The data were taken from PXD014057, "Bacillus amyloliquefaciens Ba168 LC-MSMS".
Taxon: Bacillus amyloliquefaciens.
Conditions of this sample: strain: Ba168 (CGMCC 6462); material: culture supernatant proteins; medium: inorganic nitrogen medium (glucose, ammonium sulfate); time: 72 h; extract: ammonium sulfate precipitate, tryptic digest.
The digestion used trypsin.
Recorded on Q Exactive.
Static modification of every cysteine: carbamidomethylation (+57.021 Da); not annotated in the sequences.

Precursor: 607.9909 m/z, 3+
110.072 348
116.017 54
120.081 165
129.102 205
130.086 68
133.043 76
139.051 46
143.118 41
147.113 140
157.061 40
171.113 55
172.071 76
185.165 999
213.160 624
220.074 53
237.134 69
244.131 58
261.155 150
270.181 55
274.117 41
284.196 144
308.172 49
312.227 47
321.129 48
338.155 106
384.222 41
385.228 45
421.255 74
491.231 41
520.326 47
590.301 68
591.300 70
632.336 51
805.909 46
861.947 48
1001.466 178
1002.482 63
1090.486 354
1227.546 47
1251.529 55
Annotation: y1 +K 147.113 | y2 +N 261.155 | y6 632.336 | y10 1090.486 | y11 +H 1227.546 | y16^2 861.947 | b2 +VL 213.160 | b3 +V 312.227 | y1-H2O 129.102 | y1-NH3 130.086 | y2-NH3 244.131 | a2 185.165 | int(AV-CO) 143.118 | int(AV) 171.113 | int(VH) 237.134 | int(VLA) 284.196 | int(AVH) 308.172 | int(LAVH) 421.255 | imm H 110.072
Top candidate: VLVLAVHPDMDNSAVNK (confidence 99%)
Calculated mass: 1820.9455 Da; Precursor error: +3.0 ppm; Explained intensity: 72%; From protein: NAD(P)H-dependent oxidoreductase (ywrO, M9TKJ5); Location: 3-19; Neutral mass: 1820.951 Da